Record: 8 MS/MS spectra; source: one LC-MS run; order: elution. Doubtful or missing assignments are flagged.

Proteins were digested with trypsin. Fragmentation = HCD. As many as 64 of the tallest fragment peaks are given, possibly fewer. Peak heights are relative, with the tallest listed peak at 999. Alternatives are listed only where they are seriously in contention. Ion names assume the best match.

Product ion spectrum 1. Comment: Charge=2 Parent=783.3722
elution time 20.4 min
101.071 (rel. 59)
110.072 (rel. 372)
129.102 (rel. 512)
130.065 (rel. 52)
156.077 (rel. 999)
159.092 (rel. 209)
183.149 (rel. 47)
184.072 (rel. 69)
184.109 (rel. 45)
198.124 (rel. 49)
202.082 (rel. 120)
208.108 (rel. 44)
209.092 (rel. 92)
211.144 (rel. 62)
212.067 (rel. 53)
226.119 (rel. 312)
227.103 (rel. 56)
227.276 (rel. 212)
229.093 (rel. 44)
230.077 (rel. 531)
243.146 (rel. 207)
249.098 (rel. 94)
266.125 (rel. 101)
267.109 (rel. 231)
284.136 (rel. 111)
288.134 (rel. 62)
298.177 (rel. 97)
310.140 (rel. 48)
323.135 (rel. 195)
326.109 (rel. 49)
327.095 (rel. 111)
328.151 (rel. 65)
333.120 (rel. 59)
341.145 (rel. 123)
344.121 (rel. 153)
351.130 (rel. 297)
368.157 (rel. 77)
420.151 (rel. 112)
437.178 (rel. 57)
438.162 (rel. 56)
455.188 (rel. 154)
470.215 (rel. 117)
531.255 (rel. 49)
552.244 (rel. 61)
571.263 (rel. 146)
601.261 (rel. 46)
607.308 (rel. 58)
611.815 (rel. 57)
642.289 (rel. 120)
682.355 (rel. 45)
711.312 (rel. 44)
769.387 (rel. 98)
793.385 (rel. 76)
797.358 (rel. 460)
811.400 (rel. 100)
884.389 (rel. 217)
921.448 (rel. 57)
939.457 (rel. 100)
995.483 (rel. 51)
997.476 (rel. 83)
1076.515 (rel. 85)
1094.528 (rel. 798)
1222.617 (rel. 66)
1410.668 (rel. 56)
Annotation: 156.077 = y1; 284.136 = y2; 470.215 = y3; 571.263 = y4; 797.358 = y6; 884.389 = y7; 997.476 = y8; 1094.528 = y9; 1222.617 = y10; 611.815 = y10++; 230.077 = b2; 344.121 = b3; 682.355 = b6; 769.387 = b7; 995.483 = b9; 1410.668 = b12; 266.125 = y2-H2O; 267.109 = y2-NH3; 1076.515 = y9-H2O; 212.067 = b2-H2O; 326.109 = b3-H2O; 327.095 = b3-NH3; 455.188 = b4-NH3; 552.244 = b5-NH3; 202.082 = a2; 183.149 = internal PL-CO; 209.092 = internal PE-H2O; 211.144 = internal PL; 227.103 = internal PE; 243.146 = internal NK; 288.134 = internal TW; 298.177 = internal PLS; 310.140 = internal PET-H2O; 328.151 = internal PET; 642.289 = internal PETWQ; 101.071 = immonium Q; 110.072 = immonium H; 159.092 = immonium W
Best hit: NDNKPLSPETWQH
Confidence: firm
Also possible: nothing close

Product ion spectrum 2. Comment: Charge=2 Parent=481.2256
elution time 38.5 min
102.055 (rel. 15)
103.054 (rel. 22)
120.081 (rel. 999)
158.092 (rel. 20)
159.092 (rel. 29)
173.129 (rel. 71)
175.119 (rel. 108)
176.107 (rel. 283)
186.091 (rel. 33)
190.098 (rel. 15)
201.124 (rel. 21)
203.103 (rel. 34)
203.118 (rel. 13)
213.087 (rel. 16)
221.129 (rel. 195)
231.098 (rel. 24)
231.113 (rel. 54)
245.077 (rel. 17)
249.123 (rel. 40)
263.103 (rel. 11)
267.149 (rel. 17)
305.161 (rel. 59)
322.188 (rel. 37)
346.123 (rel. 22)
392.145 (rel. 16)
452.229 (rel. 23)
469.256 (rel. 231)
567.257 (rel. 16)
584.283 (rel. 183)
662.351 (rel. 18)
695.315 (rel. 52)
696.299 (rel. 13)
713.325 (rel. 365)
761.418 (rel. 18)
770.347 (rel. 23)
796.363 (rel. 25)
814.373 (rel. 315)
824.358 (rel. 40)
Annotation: 175.119 = y1; 322.188 = y2; 469.256 = y3; 584.283 = y4; 713.325 = y5; 814.373 = y6; 249.123 = b2; 158.092 = y1-NH3; 305.161 = y2-NH3; 452.229 = y3-NH3; 567.257 = y4-NH3; 695.315 = y5-H2O; 696.299 = y5-NH3; 796.363 = y6-H2O; 231.113 = b2-H2O; 221.129 = a2; 203.103 = internal TE-CO; 213.087 = internal TE-H2O; 231.098 = internal TE; 245.077 = internal ED; 263.103 = internal DF; 346.123 = internal TED; 392.145 = internal EDF; 102.055 = immonium E; 120.081 = immonium F
Best hit: FTEDFFR
Confidence: firm
Also possible: nothing close

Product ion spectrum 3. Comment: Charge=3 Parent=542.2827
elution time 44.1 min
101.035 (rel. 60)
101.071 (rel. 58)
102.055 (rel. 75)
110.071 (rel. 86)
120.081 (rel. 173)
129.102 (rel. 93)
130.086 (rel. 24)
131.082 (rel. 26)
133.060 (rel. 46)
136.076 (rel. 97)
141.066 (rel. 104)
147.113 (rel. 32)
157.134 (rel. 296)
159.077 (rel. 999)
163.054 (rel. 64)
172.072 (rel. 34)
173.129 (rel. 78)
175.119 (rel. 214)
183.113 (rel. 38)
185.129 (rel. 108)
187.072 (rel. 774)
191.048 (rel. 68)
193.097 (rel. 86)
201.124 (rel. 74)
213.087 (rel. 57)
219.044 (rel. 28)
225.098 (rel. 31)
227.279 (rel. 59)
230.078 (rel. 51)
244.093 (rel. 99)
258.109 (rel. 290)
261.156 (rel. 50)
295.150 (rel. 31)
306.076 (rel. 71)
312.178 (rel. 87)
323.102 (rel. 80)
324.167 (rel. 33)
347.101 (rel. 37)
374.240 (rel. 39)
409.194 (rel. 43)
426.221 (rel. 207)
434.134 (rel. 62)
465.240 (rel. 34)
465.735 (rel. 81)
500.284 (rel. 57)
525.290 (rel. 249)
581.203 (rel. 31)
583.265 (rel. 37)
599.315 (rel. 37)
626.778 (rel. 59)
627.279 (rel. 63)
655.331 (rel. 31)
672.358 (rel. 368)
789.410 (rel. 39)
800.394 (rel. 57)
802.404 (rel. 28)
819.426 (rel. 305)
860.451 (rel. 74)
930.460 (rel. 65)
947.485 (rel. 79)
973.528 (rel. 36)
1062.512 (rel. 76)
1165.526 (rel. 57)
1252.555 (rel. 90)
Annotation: 147.113 = y1; 261.156 = y3; 131.082 = y3++; 374.240 = y4; 789.410 = y8; 860.451 = y9; 973.528 = y10; 599.315 = y12++; 101.035 = b1; 230.078 = b2; 129.102 = y1-H2O; 130.086 = y1-NH3; 102.055 = immonium E; 110.071 = immonium H
Best hit: [+43.0058]-GEVVSHIASDNVLGGK
Confidence: speculative
Also possible: nothing close

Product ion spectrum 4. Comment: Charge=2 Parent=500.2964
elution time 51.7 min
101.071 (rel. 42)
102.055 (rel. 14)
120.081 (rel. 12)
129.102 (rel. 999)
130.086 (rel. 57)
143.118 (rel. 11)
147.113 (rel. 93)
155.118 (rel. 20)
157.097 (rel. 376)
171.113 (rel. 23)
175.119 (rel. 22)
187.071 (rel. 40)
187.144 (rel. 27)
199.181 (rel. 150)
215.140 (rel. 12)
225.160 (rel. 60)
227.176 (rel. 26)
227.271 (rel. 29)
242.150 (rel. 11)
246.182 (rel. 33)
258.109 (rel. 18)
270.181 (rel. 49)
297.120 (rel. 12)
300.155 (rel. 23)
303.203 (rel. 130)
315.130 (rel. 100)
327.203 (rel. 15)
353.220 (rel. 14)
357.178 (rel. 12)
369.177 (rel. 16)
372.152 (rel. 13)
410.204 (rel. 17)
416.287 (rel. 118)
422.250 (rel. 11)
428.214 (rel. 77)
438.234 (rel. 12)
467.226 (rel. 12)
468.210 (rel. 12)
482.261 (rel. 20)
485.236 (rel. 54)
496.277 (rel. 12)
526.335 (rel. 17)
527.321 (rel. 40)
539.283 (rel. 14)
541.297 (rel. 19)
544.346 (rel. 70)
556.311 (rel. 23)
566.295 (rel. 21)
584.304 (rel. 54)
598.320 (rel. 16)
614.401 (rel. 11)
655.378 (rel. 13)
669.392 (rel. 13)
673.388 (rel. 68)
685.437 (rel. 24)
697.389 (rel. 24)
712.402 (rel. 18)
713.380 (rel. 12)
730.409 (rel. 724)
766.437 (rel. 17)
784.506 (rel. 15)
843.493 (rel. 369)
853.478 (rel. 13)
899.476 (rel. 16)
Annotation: 147.113 = y1; 246.182 = y2; 303.203 = y3; 416.287 = y4; 544.346 = y5; 673.388 = y6; 730.409 = y7; 843.493 = y8; 422.250 = y8++; 157.097 = b1; 270.181 = b2; 327.203 = b3; 584.304 = b5; 697.389 = b6; 853.478 = b8; 130.086 = y1-NH3; 527.321 = y5-NH3; 655.378 = y6-H2O; 712.402 = y7-H2O; 713.380 = y7-NH3; 438.234 = b4-H2O; 566.295 = b5-H2O; 129.102 = a1; 556.311 = a5; 669.392 = a6; 143.118 = internal IG-CO; 171.113 = internal IG; 187.071 = internal GE; 242.150 = internal QL; 258.109 = internal EQ; 297.120 = internal GEQ-H2O; 300.155 = internal IGE; 315.130 = internal GEQ; 428.214 = internal IGEQ; 101.071 = immonium Q; 102.055 = immonium E
Best hit: [+43.0058]-IIGEQLGVK
Confidence: good
Also possible: nothing close

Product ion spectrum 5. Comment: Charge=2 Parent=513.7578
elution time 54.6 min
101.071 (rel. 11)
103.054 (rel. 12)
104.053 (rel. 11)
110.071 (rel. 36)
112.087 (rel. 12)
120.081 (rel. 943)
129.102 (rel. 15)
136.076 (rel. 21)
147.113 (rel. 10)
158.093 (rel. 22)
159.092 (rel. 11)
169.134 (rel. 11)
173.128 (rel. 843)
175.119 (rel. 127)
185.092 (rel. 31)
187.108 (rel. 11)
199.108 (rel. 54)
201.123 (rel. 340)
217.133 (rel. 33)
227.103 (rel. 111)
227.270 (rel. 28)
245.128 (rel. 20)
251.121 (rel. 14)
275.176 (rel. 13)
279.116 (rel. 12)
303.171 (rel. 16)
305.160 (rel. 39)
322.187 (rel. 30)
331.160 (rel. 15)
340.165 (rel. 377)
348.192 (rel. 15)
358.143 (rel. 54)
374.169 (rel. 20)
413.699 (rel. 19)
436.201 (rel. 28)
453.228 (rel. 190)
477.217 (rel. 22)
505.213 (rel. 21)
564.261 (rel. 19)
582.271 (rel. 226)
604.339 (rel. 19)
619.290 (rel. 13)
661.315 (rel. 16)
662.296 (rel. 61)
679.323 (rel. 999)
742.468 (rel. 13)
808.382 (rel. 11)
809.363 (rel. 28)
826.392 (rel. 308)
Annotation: 175.119 = y1; 322.187 = y2; 453.228 = y3; 582.271 = y4; 679.323 = y5; 340.165 = y5++; 826.392 = y6; 413.699 = y6++; 201.123 = b2; 348.192 = b3; 158.093 = y1-NH3; 305.160 = y2-NH3; 436.201 = y3-NH3; 564.261 = y4-H2O; 661.315 = y5-H2O; 662.296 = y5-NH3; 331.160 = y5-H2O++; 808.382 = y6-H2O; 809.363 = y6-NH3; 173.128 = a2; 199.108 = internal PE-CO; 217.133 = internal FP-CO; 227.103 = internal PE; 245.128 = internal FP; 251.121 = internal MF-CO; 279.116 = internal MF; 358.143 = internal PEM; 374.169 = internal FPE; 505.213 = internal FPEM; 104.053 = immonium M; 112.087 = immonium R-NH3; 120.081 = immonium F
Best hit: SLFPEMFR
Confidence: firm
Also possible: nothing close

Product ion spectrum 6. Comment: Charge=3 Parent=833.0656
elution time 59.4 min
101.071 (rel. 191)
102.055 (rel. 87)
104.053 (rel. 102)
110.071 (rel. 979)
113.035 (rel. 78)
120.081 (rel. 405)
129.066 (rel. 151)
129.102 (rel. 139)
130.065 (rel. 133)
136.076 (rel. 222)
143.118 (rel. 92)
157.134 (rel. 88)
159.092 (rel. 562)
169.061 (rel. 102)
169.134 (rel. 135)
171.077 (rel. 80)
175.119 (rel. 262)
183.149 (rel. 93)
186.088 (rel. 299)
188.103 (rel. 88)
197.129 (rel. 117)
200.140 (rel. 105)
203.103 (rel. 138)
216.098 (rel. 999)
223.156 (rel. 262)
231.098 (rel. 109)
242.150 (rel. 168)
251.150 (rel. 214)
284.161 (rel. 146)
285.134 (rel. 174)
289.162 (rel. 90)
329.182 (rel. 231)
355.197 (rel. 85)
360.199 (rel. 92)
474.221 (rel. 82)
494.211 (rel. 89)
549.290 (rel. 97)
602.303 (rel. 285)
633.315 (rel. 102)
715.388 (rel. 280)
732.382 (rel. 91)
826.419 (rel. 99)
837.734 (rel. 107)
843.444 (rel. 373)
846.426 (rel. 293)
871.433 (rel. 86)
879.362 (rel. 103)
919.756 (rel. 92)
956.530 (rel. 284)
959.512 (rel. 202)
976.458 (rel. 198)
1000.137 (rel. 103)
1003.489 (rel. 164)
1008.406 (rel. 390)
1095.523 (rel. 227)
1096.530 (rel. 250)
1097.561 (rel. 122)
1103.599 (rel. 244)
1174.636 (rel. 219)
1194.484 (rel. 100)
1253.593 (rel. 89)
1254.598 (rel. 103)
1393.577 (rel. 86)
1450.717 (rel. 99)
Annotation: 175.119 = y1; 289.162 = y2; 360.199 = y3; 602.303 = y5; 715.388 = y6; 843.444 = y7; 956.530 = y8; 1103.599 = y9; 1174.636 = y10; 285.134 = b2; 879.362 = b8; 1008.406 = b9; 1194.484 = b10; 1393.577 = b12; 826.419 = y7-NH3; 186.088 = internal AN; 242.150 = internal LQ; 101.071 = immonium Q; 102.055 = immonium E; 110.071 = immonium H; 120.081 = immonium F; 136.076 = immonium Y; 159.092 = immonium W
Best hit: FHATYSGDEWQAFLQLNQANR via the M+1 peak
Confidence: firm
Also possible: nothing close

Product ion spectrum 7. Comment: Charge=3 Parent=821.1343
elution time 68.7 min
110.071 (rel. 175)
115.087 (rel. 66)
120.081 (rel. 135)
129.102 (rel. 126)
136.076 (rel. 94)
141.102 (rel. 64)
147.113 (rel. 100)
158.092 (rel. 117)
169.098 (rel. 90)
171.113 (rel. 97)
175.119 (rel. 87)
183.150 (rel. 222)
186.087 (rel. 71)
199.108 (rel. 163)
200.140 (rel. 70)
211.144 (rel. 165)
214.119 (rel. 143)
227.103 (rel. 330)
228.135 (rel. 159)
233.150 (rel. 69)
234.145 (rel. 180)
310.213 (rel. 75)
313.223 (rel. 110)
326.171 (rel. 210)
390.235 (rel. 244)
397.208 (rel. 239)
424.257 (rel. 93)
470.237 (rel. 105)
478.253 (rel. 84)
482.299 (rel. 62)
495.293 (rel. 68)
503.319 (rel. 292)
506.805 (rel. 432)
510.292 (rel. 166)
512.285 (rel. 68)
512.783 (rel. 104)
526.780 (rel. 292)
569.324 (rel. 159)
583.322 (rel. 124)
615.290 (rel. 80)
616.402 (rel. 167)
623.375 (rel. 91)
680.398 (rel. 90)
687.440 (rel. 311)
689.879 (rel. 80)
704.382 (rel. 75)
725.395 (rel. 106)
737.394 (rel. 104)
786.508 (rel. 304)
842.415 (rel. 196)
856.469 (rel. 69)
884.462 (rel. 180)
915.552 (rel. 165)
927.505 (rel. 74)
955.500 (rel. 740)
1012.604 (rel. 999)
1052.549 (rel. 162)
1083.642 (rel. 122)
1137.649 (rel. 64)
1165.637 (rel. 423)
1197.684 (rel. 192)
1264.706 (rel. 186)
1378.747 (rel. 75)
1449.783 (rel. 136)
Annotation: 147.113 = y1; 234.145 = y2; 390.235 = y4; 503.319 = y5; 616.402 = y6; 687.440 = y7; 786.508 = y8; 915.552 = y9; 1012.604 = y10; 506.805 = y10++; 1083.642 = y11; 1197.684 = y12; 171.113 = b2; 228.135 = b3; 737.394 = b8; 884.462 = b9; 955.500 = b10; 478.253 = b10++; 1052.549 = b11; 526.780 = b11++; 1165.637 = b12; 583.322 = b12++; 1264.706 = b13; 1378.747 = b14; 689.879 = b14++; 1449.783 = b15; 725.395 = b15++; 129.102 = y1-H2O; 200.140 = a3; 856.469 = a9; 927.505 = a10; 1137.649 = a12; 141.102 = internal AP-CO; 158.092 = internal NA-CO; 169.098 = internal AP; 183.150 = internal PI-CO; 186.087 = internal NA; 199.108 = internal PE-CO; 211.144 = internal PI; 214.119 = internal VN; 227.103 = internal PE; 310.213 = internal PIV; 326.171 = internal PEV; 397.208 = internal APEV; 424.257 = internal PIVN; 495.293 = internal PIVNA; 510.292 = internal PEVAI; 623.375 = internal PEVAIL; 110.071 = immonium H; 120.081 = immonium F
Best hit: IGGLGTTHFAPIVNAPEVAILGVSK
Confidence: firm
Also possible: nothing close

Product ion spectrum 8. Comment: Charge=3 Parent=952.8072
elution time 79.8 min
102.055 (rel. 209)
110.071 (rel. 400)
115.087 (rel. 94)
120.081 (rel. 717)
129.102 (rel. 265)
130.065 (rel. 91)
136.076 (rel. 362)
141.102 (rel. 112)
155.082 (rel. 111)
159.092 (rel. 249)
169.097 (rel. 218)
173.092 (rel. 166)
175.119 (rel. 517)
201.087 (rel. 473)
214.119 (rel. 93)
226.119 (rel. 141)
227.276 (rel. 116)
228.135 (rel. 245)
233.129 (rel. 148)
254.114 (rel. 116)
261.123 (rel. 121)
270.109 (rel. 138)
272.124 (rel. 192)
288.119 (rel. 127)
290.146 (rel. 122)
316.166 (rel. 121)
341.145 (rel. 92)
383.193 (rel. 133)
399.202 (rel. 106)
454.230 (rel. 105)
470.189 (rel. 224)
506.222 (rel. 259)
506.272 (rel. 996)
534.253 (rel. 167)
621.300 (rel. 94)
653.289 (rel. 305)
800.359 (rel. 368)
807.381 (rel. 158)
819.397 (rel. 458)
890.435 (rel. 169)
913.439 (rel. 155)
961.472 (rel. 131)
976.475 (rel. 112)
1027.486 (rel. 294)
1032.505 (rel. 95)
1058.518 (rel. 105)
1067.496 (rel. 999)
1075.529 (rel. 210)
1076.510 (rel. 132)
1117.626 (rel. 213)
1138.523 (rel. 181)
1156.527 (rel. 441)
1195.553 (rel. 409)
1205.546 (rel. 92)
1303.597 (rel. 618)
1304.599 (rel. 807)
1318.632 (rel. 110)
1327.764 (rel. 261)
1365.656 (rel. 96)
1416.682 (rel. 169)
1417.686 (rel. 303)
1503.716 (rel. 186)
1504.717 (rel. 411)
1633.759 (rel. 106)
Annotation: 175.119 = y1; 506.272 = y4; 621.300 = y5; 807.381 = y6; 1067.496 = y8; 534.253 = y8++; 1138.523 = y9; 1195.553 = y10; 1365.656 = y12; 228.135 = b2; 976.475 = b9; 1058.518 = b10-NH3; 226.119 = internal GAP; 272.124 = internal N[+0.9840]GV; 316.166 = internal PAF; 120.081 = immonium F; 136.076 = immonium Y; 159.092 = immonium W
Best hit: VQNTN[+0.9840]GVYVVPAFTGLGAPYWDPYAR
Confidence: fair
Also possible: VQN[+0.9840]TNGVYVVPAFTGLGAPYWDPYAR (speculative)